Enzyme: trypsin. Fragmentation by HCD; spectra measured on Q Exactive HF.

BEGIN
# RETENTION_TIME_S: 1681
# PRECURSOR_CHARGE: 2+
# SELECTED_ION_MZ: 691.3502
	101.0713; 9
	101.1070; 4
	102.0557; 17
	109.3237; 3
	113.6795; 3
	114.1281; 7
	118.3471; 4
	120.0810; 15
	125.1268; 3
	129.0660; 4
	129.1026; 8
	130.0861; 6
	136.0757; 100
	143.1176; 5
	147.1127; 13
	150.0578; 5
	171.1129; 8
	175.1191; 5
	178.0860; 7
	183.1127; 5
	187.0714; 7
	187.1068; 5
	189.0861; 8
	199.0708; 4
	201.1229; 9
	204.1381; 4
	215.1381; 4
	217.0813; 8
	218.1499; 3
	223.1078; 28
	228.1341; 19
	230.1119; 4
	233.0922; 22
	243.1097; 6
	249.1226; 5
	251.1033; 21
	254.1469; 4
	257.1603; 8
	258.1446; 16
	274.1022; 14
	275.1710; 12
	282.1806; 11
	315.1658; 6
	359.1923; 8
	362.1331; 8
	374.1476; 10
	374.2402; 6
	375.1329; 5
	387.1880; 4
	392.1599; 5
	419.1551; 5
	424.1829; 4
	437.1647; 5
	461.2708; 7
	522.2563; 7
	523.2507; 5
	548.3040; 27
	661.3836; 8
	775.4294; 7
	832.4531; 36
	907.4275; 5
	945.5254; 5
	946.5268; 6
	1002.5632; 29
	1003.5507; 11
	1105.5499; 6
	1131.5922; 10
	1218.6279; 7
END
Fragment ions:
147.1127: y1 +K
275.1710: y2 +Q
374.2402: y3 +V
461.2708: y4 +S
548.3040: y5 +S
661.3836: y6 +I
775.4294: y7 +N
832.4531: y8 +G
945.5254: y9 +L
1002.5632: y10 +G
1131.5922: y11 +E
1218.6279: y12 +S
251.1033: b2 +YS
437.1647: b4 +EG
129.1026: y1-H2O
130.0861: y1-NH3
257.1603: y2-H2O
258.1446: y2-NH3
233.0922: b2-H2O
362.1331: b3-H2O
419.1551: b4-H2O
223.1078: a2
143.1176: internal-GL-CO
171.1129: internal-GL
183.1127: internal-IS-H2O
187.0714: internal-EG
187.1068: internal-SV
189.0861: internal-SE-CO
199.0708: internal-SE-H2O
201.1229: internal-IS
217.0813: internal-SE
228.1341: internal-NI
274.1022: internal-SEG
315.1658: internal-NIS
387.1880: internal-SEGL
101.0713: immonium Q
101.1070: immonium K
102.0557: immonium E
136.0757: immonium Y
946.5268: y9 13C
Candidates, best first:
#1 YSEGLGNISSVQK 0.99
PTMs: none | Precursor error: -1.9 ppm | Precursor neutral mass: 1380.686 Da